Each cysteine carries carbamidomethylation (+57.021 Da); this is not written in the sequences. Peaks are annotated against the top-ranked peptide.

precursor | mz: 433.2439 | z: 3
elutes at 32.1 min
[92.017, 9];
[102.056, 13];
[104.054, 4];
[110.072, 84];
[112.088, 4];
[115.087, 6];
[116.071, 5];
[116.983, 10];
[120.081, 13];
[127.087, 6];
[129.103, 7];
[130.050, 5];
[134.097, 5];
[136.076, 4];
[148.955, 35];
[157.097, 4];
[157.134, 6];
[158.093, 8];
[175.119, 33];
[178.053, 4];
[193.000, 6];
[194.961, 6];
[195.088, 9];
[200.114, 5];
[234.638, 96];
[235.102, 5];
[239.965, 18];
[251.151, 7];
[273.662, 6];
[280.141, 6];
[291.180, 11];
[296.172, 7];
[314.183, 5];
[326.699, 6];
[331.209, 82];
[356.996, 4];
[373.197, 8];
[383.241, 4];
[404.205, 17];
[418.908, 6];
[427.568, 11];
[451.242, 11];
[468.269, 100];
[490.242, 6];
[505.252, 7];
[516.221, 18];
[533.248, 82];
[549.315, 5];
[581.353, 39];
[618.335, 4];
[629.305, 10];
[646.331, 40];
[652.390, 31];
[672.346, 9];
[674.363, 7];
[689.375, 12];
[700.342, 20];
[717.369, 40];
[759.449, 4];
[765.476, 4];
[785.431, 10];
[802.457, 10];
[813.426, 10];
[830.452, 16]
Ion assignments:
- y1, 175.12
- y3, 331.21
- y4, 468.27
- y4++, 234.64
- y5, 581.35
- y5++, 291.18
- y6, 652.39
- y6++, 326.70
- y7, 765.48
- y7++, 383.24
- b1, 200.11
- b3, 404.21
- b4, 533.25
- b5, 646.33
- b6, 717.37
- b7, 830.45
- y1-NH3, 158.09
- y3-NH3, 314.18
- y4-NH3, 451.24
- b4-NH3, 516.22
- b5-NH3, 629.31
- b6-NH3, 700.34
- b7-NH3, 813.43
- a4, 505.25
- a5, 618.34
- a6, 689.38
- a7, 802.46
- prec-NH3+++, 427.57
- int GV-CO, 129.10
- int GV, 157.10
- int HG, 195.09
- int LH, 251.15
- imm E, 102.06
- imm H, 110.07
- imm R-NH3, 112.09
- imm F, 120.08
Top candidate: [Carbamyl]-RGFEIALHGVR, probability 80% / something unlisted, probability 20%

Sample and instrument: The sample was prepared from Candidatus Nitrospira inopinata. The proteins were cleaved with trypsin. Spectra from Q Exactive HF, fragmentation method HCD.